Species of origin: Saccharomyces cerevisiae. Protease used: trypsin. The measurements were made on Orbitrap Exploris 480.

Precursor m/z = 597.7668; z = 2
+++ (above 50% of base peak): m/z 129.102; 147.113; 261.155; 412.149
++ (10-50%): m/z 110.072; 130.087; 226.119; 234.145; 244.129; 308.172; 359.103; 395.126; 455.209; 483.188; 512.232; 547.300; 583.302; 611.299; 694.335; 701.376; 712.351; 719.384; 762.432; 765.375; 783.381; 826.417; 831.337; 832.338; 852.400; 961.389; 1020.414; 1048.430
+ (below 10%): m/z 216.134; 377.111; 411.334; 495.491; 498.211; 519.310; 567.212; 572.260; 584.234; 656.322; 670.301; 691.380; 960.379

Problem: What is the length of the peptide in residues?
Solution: The peptide is 11 residues long.

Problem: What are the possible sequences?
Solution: IGHM(ox)GVTAC(triox)NK, probability 0.90

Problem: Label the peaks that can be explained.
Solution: [(147.11, "y1"), (261.16, "y2"), (412.15, "y3"), (483.19, "y4"), (584.23, "y5"), (308.17, "b3"), (455.21, "b4"), (512.23, "b5"), (611.30, "b6"), (712.35, "b7"), (783.38, "b8"), (1048.43, "b10"), (129.10, "y1-H2O"), (130.09, "y1-NH3"), (244.13, "y2-NH3"), (395.13, "y3-NH3"), (567.21, "y5-NH3"), (547.30, "b6-CH4SO"), (694.34, "b7-H2O"), (719.38, "b8-CH4SO"), (765.38, "b8-H2O"), (583.30, "a6"), (110.07, "H immonium")]